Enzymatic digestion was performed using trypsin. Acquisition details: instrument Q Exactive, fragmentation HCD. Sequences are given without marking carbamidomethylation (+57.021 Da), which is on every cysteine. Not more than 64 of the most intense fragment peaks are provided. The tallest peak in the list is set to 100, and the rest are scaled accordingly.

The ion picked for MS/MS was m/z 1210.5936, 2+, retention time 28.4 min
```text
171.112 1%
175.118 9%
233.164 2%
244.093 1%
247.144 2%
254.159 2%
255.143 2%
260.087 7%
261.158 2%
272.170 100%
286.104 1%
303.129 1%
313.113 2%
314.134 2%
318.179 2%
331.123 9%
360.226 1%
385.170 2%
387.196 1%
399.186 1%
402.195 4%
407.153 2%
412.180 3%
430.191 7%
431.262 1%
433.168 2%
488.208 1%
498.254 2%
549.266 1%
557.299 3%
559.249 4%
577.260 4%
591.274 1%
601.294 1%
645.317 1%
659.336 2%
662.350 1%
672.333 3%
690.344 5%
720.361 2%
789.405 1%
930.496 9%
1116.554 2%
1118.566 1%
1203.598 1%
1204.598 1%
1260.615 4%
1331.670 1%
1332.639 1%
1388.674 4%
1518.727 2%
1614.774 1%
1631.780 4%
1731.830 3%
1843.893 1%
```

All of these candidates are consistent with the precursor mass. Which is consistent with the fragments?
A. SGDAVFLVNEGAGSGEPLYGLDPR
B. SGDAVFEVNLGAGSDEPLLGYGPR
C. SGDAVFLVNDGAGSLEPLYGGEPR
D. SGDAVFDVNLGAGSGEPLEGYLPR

Option A, SGDAVFLVNEGAGSGEPLYGLDPR. Matched b and y ion counts: 19 for A, 13 for B, 10 for C and 7 for D.

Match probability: 99%
What each peak is: 171.11 -> internal AV, 175.12 -> y1, 233.16 -> internal FL-28, 244.09 -> internal NE, 247.14 -> internal VF, 254.16 -> y2-18, 255.14 -> y2-17, 260.09 -> b3, 261.16 -> internal FL, 272.17 -> y2, 303.13 -> a4, 313.11 -> b4-18, 318.18 -> internal AVF, 331.12 -> b4, 360.23 -> internal VFL, 387.20 -> y3, 402.20 -> a5, 412.18 -> b5-18, 430.19 -> b5, 431.26 -> internal AVFL, 549.27 -> a6, 557.30 -> y5, 559.25 -> b6-18, 577.26 -> b6, 659.34 -> internal PLYGLD, 662.35 -> a7, 672.33 -> b7-18, 690.34 -> b7, 720.36 -> y6, 789.41 -> b8, 930.50 -> y8, 1116.55 -> y10, 1203.60 -> y11, 1204.60 -> y11 iso1, 1260.62 -> y12, 1331.67 -> y13, 1388.67 -> y14, 1631.78 -> y16, 1843.89 -> y18